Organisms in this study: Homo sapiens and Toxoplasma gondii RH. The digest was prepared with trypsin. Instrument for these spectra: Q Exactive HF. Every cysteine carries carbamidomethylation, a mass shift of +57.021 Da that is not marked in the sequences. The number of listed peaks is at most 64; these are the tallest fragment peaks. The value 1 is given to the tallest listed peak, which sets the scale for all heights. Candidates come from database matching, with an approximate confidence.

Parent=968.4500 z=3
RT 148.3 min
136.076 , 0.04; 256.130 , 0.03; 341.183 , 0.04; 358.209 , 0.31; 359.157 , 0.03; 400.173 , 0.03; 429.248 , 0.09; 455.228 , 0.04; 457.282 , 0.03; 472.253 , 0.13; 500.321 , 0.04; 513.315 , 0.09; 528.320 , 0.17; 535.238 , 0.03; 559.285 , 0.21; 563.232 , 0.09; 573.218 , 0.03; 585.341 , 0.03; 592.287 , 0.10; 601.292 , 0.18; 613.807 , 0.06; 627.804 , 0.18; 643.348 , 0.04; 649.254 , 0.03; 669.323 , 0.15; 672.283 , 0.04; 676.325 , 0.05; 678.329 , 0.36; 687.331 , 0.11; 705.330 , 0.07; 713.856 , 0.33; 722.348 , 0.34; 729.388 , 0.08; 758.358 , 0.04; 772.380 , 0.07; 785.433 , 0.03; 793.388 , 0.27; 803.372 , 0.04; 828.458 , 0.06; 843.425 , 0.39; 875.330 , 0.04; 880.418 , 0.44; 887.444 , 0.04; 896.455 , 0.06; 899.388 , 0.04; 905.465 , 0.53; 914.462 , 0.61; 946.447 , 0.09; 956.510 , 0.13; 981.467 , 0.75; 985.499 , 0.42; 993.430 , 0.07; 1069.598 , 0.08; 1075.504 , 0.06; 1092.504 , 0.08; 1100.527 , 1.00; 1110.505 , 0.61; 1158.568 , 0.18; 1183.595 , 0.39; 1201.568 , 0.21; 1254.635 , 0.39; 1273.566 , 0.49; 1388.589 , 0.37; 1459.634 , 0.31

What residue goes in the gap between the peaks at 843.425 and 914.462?
Here the gap is 71.037, a match for alanine (A) with its residue mass of 71.037.

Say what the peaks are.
[(136.08, "imm(Y)"), (341.18, "y3-NH3"), (358.21, "y3"), (359.16, "internal AADT"), (429.25, "b4"), (455.23, "y4-NH3"), (457.28, "internal PLFV"), (472.25, "y4"), (500.32, "a5"), (528.32, "b5"), (559.29, "y5"), (585.34, "b6"), (643.35, "internal PLFVGE"), (722.35, "y6"), (793.39, "y7"), (843.43, "b8"), (880.42, "y8"), (896.46, "b9-H2O"), (914.46, "b9"), (981.47, "y9"), (985.50, "b10"), (1092.50, "y10-H2O"), (1100.53, "b11"), (1110.51, "y10"), (1201.57, "b12"), (1273.57, "y11"), (1388.59, "y12"), (1459.63, "y13")]

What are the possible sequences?
1) APLFVGEEAADTATAADYETSAYSNPNK, probability 0.98

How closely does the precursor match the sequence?
The computed m/z is 968.4454; the error is therefore +4.7 ppm.

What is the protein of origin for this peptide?
MORN repeat-containing protein (BN1205_097320, B6K916, Toxoplasma gondii), residues 367 to 394.